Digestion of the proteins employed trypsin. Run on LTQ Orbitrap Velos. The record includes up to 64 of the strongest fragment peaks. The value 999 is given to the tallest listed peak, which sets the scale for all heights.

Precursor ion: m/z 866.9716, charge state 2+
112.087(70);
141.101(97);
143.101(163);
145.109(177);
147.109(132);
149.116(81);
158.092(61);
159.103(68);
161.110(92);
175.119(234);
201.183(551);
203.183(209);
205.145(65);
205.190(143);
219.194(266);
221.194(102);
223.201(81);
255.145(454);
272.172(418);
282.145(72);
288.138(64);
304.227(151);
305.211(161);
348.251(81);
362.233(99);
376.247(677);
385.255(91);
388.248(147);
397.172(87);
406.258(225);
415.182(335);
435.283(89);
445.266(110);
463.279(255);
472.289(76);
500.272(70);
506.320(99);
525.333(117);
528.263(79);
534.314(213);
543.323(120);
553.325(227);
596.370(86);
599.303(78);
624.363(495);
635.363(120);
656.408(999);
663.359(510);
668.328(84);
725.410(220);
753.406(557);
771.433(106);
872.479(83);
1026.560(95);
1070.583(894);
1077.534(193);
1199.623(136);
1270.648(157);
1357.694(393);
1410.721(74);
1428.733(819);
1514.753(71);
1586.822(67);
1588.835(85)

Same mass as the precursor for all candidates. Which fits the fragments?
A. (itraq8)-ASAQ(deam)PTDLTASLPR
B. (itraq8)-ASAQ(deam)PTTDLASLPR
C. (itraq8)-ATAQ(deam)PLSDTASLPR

Candidate B.

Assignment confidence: high
Identified fragments: 112.087 = immonium R-NH3 | 158.092 = y1-NH3 | 175.119 = y1 | 255.145 = y2-NH3 | 272.172 = y2 | 305.211 = intact tag | 348.251 = a1 | 376.247 = b1 | 385.255 = y3 | 415.182 = PTTD internal | 435.283 = a2 | 445.266 = b2-H2O | 463.279 = b2 | 472.289 = y4 | 506.320 = a3 | 528.263 = PTTDL internal | 534.314 = b3 | 543.323 = y5 | 599.303 = PTTDLA internal | 635.363 = a4 | 656.408 = y6 | 663.359 = b4 | 771.433 = y7 | 872.479 = y8 | 1070.583 = y10 | 1077.534 = b8 | 1199.623 = y11 | 1270.648 = y12 | 1357.694 = y13